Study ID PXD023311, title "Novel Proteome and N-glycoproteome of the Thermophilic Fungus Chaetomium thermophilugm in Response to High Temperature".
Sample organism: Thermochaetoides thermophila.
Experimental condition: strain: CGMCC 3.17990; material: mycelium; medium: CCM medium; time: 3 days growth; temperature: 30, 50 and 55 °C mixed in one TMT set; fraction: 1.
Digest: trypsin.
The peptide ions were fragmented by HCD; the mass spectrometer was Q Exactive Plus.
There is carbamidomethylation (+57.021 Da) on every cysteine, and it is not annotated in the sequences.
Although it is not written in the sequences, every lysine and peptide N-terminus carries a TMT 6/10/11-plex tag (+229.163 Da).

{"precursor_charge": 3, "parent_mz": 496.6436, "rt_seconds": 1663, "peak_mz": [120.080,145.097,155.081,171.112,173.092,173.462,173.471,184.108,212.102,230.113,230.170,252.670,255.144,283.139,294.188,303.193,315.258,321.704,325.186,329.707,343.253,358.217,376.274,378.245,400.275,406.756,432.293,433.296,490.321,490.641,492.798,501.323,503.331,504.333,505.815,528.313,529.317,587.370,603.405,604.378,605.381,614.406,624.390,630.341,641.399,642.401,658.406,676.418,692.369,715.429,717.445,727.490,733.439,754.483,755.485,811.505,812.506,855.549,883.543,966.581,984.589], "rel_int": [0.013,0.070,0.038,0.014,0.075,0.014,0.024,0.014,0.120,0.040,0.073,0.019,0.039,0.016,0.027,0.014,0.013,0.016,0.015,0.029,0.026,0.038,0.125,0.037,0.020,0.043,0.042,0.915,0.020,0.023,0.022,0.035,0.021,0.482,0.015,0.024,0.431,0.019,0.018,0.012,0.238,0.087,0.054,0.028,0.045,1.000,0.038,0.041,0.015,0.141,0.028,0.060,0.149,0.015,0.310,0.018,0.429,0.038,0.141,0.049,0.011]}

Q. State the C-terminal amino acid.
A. Residue: lysine (K).

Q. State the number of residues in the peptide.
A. It has 11 residues.

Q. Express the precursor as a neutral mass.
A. 1486.909 Da; that is (m/z − 1.00728) times 3.

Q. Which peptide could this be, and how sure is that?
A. {"LGELIGATAGK": "99%"}

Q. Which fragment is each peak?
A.
| m/z | ion |
|---|---|
| 642.40 | b4 |
| 433.30 | y2 |
| 504.33 | y3 |
| 529.32 | b3 |
| 812.51 | b6 |
| 755.49 | b5 |
| 605.38 | y4 |
| 733.44 | y6 |
| 715.43 | y6-H2O |
| 883.54 | b7 |
| 376.27 | y1 |
| 212.10 | int GAT-H2O |
| 614.41 | a4 |
| 173.09 | int AT |
| 230.17 | intact tag |
| 145.10 | int AT-CO |
| 727.49 | a5 |
| 624.39 | b4-H2O |
| 966.58 | b8-H2O |
| 676.42 | y5 |
| 230.11 | int GAT |
| 658.41 | y5-H2O |
| 855.55 | a7 |
| 358.22 | y6-H2O++ |
| 155.08 | int AT-H2O |
| 501.32 | a3 |
| 329.71 | y5-H2O++ |
| 294.19 | y4-H2O++ |
| 343.25 | b1 |
| 490.64 | parent-H2O+++ |
| 400.28 | b2 |
| 252.67 | y3++ |
| 587.37 | y4-H2O |
| 303.19 | y4++ |
| 171.11 | int IG |
| 315.26 | a1 |
| 984.59 | b8 |